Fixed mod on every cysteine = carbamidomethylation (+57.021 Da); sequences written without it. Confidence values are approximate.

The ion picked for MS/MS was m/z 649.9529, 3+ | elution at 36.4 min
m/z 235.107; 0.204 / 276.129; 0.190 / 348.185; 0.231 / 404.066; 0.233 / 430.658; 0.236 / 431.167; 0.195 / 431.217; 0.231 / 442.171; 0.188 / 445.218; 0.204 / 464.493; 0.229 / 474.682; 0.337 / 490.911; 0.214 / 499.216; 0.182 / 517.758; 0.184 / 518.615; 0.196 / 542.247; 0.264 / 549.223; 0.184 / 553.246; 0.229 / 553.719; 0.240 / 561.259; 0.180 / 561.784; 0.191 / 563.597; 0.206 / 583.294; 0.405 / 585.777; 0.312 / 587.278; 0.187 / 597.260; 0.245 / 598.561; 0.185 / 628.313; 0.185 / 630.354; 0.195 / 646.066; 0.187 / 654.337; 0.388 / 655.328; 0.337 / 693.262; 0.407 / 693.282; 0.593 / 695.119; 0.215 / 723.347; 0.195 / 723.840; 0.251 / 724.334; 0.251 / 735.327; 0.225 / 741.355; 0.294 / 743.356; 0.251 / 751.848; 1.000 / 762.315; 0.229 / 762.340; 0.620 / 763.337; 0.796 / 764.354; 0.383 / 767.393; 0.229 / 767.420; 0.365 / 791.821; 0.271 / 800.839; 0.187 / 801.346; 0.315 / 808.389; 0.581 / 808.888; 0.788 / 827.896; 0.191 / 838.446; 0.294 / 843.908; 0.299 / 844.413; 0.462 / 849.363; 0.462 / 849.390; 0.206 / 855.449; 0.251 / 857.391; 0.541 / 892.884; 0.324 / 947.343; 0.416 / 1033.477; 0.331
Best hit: YALGFQHALSPS[Phospho]TSTCK
Conf.: 35%
Runners-up: YALGFQHALSPSTS[Phospho]TCK, probability 25%; YALGFQHALSPST[Phospho]STCK, probability 15%; YALGFQHALSPSTST[Phospho]CK, probability 5%
Too few site-determining ions to place the modification firmly.
Measured neutral mass: 1946.837 Da
Peak identities for the leading candidate: 235.107: b2; 348.185: b3; 430.658: y7 2+; 585.777: y11-H3PO4 2+; 723.347: y13-H3PO4 2+; 751.848: y14-H3PO4 2+; 762.315: b14-NH3 2+; 762.340: y7-H3PO4; 763.337: y13-H2O 2+; 791.821: y14-H2O 2+; 800.839: y14 2+; 801.346: y14 2+ isotope; 808.389: y15-H3PO4 2+; 808.888: y15-H3PO4 2+ isotope; 843.908: y16-H3PO4 2+; 844.413: y16-H3PO4 2+ isotope; 849.390: y8-H3PO4; 857.391: y15 2+; 892.884: b16-NH3 2+; 947.343: y8; 1033.477: y10-H3PO4

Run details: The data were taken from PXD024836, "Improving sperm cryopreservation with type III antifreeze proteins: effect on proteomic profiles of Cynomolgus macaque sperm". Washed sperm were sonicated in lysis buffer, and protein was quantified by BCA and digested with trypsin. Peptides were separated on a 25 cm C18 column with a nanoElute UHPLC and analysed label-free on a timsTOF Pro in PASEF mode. Sample details: organism: Macaca fascicularis; material: sperm. The protease here was trypsin. MS/MS acquired on timsTOF Pro.